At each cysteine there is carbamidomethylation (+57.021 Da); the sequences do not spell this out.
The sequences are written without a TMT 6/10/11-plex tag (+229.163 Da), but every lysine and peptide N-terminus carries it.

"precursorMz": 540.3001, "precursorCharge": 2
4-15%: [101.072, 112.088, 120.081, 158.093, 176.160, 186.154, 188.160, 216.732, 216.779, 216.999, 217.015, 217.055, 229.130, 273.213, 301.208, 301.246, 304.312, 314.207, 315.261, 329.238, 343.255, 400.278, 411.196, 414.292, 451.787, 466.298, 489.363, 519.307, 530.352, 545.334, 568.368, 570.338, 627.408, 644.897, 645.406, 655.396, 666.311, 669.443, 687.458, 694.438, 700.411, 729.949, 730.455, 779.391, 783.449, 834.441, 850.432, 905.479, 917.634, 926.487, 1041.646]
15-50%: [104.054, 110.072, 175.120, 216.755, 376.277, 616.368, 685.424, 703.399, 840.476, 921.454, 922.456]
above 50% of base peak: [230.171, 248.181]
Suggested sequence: ALMASMAR [confident, 99%]
Mods: only the fixed ones
Chemical formula: C42[13C]4H83N12[15N]O12S2
Precursor mass error: +2.4 ppm
Explained intensity: 32%
Backbone bonds with an ion: 7 of 7
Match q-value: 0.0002
Organism: Rattus norvegicus
Measured neutral mass: 1078.586 Da
Order not fixed by the main ion series: none
Explained peaks: 104.054 [immonium M] | 112.088 [immonium R-NH3] | 158.093 [y1-NH3] | 175.120 [y1] | 229.130 [y2-NH3] | 230.171 [cleaved tag] | 273.213 [a1] | 301.208 [b1] | 414.292 [b2] | 545.334 [b3] | 616.368 [b4] | 666.311 [y6] | 703.399 [b5] | 779.391 [y7] | 834.441 [b6] | 905.479 [b7]

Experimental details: The sample analysed here came from Rattus norvegicus. Enzymatic digestion was performed using trypsin. Instrument: Q Exactive HF (fragmentation by HCD).